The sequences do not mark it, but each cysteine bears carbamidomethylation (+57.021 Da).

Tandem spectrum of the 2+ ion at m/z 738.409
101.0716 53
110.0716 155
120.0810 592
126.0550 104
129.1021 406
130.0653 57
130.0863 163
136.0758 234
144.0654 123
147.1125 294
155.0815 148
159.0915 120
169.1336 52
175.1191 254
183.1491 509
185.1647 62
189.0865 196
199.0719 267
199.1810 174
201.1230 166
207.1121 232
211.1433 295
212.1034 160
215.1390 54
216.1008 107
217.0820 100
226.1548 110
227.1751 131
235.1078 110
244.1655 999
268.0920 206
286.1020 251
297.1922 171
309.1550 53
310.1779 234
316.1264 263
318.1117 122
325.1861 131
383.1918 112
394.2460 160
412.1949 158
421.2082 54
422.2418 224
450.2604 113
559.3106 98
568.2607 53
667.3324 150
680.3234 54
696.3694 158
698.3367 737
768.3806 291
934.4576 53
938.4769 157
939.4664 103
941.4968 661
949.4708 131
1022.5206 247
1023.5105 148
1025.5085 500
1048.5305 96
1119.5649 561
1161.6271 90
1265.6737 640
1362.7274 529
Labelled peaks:
- 147.1125: y1
- 244.1655: y2
- 559.3106: y5
- 941.4968: y9
- 1265.6737: y13
- 1362.7274: y14
- 211.1433: b2
- 422.2418: b5
- 129.1021: y1-H2O
- 130.0863: y1-NH3
- 226.1548: y2-H2O
- 183.1491: a2
- 394.2460: a5
- 212.1034: int. PGG
- 309.1550: int. PPGG
- 325.1861: int. PGGI
- 383.1918: int. PGID
Best candidate: LPPGGIPGIDLSDPK - 65%; or LPPGGLPGIDLSDPK - 30%
Leucine and isoleucine cannot be told apart here.

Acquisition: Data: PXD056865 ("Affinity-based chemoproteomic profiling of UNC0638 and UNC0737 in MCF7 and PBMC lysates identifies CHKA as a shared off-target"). The sample derives from Homo sapiens. Conditions of this sample: strain: MCF7; material: whole cell lysate; extract: affinity pull-down on immobilised UNC0965 (biotinylated UNC0638). The digest was prepared with trypsin. The mass spectrometer was Q Exactive. The software merged each recognised isotope cluster into one peak at charge 1.